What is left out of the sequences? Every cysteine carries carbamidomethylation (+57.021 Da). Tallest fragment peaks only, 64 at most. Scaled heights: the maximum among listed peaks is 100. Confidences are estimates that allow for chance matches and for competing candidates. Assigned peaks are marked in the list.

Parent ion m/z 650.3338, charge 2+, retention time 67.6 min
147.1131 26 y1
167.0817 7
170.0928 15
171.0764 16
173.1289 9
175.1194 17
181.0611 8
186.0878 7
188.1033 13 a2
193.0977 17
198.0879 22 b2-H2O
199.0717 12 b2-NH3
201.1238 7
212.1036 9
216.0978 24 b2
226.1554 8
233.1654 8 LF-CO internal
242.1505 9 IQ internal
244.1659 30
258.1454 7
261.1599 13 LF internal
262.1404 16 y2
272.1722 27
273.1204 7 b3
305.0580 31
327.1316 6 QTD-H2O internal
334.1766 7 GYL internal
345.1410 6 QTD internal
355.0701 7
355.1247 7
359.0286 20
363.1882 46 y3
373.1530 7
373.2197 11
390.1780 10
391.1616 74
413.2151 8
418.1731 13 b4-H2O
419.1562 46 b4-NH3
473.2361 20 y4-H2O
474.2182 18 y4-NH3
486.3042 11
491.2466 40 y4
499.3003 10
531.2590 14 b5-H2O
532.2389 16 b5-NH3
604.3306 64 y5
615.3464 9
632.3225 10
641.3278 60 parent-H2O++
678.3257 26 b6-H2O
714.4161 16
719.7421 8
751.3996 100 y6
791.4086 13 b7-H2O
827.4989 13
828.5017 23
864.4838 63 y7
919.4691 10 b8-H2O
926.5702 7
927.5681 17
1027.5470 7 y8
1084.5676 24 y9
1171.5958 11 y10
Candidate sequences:
* QSGYLFIQTDK [99%]
Mods: none
Elemental formula: C59H90N14O19
Precursor mass error: +1.8 ppm
Observed mass: 1298.653 Da
Cleavage: one end was not made by the enzyme
Residues the ladder does not order: none

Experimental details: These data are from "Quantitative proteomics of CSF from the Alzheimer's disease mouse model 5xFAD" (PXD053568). Sample: Mus musculus. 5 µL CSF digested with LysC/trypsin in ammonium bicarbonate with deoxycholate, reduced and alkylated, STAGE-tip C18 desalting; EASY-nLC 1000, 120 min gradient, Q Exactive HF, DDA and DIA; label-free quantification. The sample: material: cerebrospinal fluid. The sample was digested using trypsin. The measurements used Q Exactive HF as the mass spectrometer and HCD for fragmentation.